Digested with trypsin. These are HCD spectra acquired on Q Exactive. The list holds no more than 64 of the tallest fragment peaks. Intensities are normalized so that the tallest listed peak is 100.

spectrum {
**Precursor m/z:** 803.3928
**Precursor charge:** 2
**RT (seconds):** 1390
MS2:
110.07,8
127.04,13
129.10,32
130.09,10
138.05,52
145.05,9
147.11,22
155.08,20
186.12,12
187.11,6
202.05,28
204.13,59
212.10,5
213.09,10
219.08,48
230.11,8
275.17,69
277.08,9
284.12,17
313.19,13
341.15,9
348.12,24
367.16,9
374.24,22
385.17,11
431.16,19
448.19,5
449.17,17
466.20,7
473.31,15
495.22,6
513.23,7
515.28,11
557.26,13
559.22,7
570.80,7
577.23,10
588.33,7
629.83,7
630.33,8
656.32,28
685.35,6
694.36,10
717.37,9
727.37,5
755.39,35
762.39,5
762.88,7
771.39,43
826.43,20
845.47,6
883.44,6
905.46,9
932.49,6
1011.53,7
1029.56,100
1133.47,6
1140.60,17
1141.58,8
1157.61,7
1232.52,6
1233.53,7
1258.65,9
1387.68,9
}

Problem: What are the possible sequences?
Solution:
#1 AM(ox)ETQPSKEDVVAGK - secure

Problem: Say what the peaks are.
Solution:
147.11	y1
204.13	y2
275.17	y3
374.24	y4
473.31	y5
588.33	y6
717.37	y7
845.47	y8
1029.56	y10
515.28	y10++
1157.61	y11
1258.65	y12
629.83	y12++
694.36	y13++
219.08	b2
348.12	b3
449.17	b4
577.23	b5
1133.47	b10
129.10	y1-H2O
130.09	y1-NH3
186.12	y2-H2O
187.11	y2-NH3
1011.53	y10-H2O
1140.60	y11-NH3
570.80	y11-NH3++
685.35	y13-H2O++
155.08	b2-CH4SO
284.12	b3-CH4SO
385.17	b4-CH4SO
431.16	b4-H2O
513.23	b5-CH4SO
559.22	b5-H2O
771.39	p-CH4SO++
212.10	TQ-H2O internal
230.11	TQ internal
277.08	M(ox)E internal
313.19	PSK internal
557.26	PSKED internal
656.32	PSKEDV internal
630.33	y12++ iso1